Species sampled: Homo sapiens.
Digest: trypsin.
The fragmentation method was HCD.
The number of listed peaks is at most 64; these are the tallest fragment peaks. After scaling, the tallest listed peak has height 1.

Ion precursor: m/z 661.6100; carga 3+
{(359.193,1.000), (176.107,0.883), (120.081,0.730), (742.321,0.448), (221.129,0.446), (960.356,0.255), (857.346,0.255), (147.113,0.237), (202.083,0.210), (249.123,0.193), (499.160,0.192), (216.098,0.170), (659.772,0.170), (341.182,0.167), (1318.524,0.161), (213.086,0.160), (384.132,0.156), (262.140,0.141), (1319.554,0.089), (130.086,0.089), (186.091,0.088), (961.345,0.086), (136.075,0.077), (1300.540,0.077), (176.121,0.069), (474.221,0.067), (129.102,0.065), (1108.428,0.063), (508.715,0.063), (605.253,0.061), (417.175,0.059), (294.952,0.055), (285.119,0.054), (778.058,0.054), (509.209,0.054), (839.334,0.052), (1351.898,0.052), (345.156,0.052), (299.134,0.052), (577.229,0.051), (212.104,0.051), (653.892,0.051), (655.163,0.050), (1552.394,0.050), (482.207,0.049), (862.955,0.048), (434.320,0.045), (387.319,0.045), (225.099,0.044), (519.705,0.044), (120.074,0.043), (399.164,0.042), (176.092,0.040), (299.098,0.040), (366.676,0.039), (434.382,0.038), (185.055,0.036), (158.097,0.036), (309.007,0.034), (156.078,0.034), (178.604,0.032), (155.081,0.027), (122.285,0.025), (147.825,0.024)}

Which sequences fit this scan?
#1 FTNSNTPNSYN[Deamidated]HMDPDK (0.98)

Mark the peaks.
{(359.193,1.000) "y3", (176.107,0.883) "n/a", (120.081,0.730) "imm. F", (742.321,0.448) "y6", (221.129,0.446) "a2", (960.356,0.255) "n/a", (857.346,0.255) "y7", (147.113,0.237) "y1", (202.083,0.210) "internal NS", (249.123,0.193) "b2", (499.160,0.192) "internal N[Deamidated]HMD", (216.098,0.170) "internal TN", (659.772,0.170) "y11++", (341.182,0.167) "y3-H2O", (1318.524,0.161) "y11", (213.086,0.160) "internal DP", (384.132,0.156) "internal N[Deamidated]HM", (262.140,0.141) "y2", (1319.554,0.089) "n/a", (130.086,0.089) "y1-NH3", (186.091,0.088) "n/a", (961.345,0.086) "n/a", (136.075,0.077) "imm. Y", (1300.540,0.077) "n/a", (176.121,0.069) "n/a", (474.221,0.067) "y4", (129.102,0.065) "y1-H2O", (1108.428,0.063) "n/a", (508.715,0.063) "n/a", (605.253,0.061) "y5", (417.175,0.059) "internal TNSN", (294.952,0.055) "n/a", (285.119,0.054) "n/a", (778.058,0.054) "n/a", (509.209,0.054) "n/a", (839.334,0.052) "y7-H2O", (1351.898,0.052) "n/a", (345.156,0.052) "b3-H2O", (299.134,0.052) "internal PNS", (577.229,0.051) "internal PNSYN[Deamidated]", (212.104,0.051) "internal PN", (653.892,0.051) "n/a", (655.163,0.050) "n/a", (1552.394,0.050) "n/a", (482.207,0.049) "n/a", (862.955,0.048) "n/a", (434.320,0.045) "n/a", (387.319,0.045) "n/a", (225.099,0.044) "n/a", (519.705,0.044) "n/a", (120.074,0.043) "n/a", (399.164,0.042) "n/a", (176.092,0.040) "n/a", (299.098,0.040) "n/a", (366.676,0.039) "n/a", (434.382,0.038) "n/a", (185.055,0.036) "n/a", (158.097,0.036) "n/a", (309.007,0.034) "n/a", (156.078,0.034) "n/a", (178.604,0.032) "n/a", (155.081,0.027) "n/a", (122.285,0.025) "n/a", (147.825,0.024) "n/a"}